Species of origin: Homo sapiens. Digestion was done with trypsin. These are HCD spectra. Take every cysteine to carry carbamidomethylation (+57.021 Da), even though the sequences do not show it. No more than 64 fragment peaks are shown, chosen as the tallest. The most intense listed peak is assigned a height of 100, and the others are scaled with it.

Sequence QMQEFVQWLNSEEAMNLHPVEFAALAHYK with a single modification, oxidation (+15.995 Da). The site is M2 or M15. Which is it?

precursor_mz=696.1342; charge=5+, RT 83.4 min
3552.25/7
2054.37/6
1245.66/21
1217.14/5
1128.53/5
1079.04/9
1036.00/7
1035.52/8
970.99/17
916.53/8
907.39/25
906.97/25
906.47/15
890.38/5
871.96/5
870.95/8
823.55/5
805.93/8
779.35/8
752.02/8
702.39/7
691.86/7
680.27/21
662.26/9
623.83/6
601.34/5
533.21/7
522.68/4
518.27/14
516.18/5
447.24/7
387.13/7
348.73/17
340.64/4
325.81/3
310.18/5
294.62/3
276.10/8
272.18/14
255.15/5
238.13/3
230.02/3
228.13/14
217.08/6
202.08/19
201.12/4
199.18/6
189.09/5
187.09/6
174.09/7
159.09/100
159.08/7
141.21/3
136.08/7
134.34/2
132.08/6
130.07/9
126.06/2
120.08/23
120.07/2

M2 is the site: QM[+15.9949]QEFVQWLNSEEAMNLHPVEFAALAHYK. Evidence: b5 at 680.27, b7 at 907.39 and y17^2 at 970.99. Fits M2. Does not fit M15.

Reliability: 99%
Assigned peaks:
ion	m/z
imm(F)	120.08
imm(Y)	136.08
imm(W)	159.09
int. NS-28	174.09
int. SE-28	189.09
int. NS	202.08
int. SE	217.08
int. VQ	228.13
b2	276.10
y2	310.18
b3-17	387.13
y3	447.24
b4-17	516.18
y4	518.27
b4	533.21
b5-18	662.26
b5	680.27
y12^2	691.86
y6	702.39
b6	779.35
y15^2	870.95
b7-17	890.38
y16^2	906.47
y16^2+i	906.97
b7	907.39
y17^2	970.99
y18^2	1035.52
y19^2	1079.04
y11	1245.66